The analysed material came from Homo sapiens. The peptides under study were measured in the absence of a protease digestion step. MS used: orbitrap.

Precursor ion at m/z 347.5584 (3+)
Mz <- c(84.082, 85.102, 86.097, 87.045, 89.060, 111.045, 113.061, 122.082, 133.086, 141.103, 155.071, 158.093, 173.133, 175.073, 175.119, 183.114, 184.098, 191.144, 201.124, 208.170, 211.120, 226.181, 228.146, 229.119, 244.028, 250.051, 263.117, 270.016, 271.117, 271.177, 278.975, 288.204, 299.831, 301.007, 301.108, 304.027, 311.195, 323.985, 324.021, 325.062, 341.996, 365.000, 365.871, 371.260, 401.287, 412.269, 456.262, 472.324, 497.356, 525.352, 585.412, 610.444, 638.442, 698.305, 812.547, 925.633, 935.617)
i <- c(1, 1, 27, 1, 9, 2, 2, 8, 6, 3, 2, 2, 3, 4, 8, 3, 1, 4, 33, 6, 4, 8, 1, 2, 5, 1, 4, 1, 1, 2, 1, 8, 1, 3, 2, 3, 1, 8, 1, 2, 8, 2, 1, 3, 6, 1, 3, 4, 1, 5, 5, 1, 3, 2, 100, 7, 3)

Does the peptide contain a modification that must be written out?
No, none.

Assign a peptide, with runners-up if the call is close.
DLARLAIIR - firm

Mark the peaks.
y(1) (175.119), y(2) (288.204), y(3) (401.287), y(4) (472.324), y(5) (585.412), y(6)++ (371.260), y(7) (812.547), y(8) (925.633), b(2) (229.119), b(4) (456.262), y(1)-NH3 (158.093), y(2)-NH3 (271.177), a(2) (201.124), int(AR) (228.146), int(ARLA) (412.269), Imm-L/I (86.097)